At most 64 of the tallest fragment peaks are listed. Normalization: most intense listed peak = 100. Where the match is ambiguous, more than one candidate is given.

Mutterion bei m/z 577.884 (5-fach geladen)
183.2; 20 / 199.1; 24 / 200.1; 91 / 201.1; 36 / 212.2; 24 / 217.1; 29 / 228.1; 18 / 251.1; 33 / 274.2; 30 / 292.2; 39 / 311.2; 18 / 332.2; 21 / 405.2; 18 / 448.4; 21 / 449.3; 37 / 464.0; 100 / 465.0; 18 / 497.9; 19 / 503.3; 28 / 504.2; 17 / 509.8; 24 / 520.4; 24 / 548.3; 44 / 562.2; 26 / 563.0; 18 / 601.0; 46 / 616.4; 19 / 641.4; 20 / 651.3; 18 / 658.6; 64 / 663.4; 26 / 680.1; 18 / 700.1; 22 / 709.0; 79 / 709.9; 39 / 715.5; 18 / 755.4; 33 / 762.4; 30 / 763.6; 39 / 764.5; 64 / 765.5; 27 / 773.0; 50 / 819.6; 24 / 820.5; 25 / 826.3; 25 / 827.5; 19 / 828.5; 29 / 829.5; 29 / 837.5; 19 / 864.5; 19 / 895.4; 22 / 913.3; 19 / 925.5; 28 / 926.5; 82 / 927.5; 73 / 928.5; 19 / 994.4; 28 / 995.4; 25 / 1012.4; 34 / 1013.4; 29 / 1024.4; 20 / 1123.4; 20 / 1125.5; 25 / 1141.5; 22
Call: VPTHIVDYSEAEQTDEELR[Label:13C(6)15N(4)]EEIHK[Label:13C(6)15N(2)]
Conf.: high, 99%
Alternatives: none in contention
Modified residues: a heavy SILAC label on R19 and a heavy SILAC label on K24
Calculated monoisotopic mass: 2884.3846 Da
Bond coverage: 13 of 23
Ions assigned: {"y2-H2O": 274.2, "y2": 292.2, "y5^2+": 332.2, "y3": 405.2, "b5": 548.3, "y9^2+": 601.0, "y10^2+": 658.6, "y5": 663.4, "y17^3+ or y11^2+": 709.0, "b7": 762.4, "y12^2+": 773.0, "y13-H2O^2+": 828.5, "y6": 829.5, "y13^2+": 837.5, "b8": 925.5, "b9-H2O": 994.4, "b9": 1012.4, "b10": 1141.5}

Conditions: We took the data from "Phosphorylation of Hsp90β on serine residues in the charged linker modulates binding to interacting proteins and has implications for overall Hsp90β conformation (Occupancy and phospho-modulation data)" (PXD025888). The sample under study is from Homo sapiens. The spectra were recorded on Orbitrap Fusion. Low-resolution MS/MS; allow 0.5 m/z on fragment masses.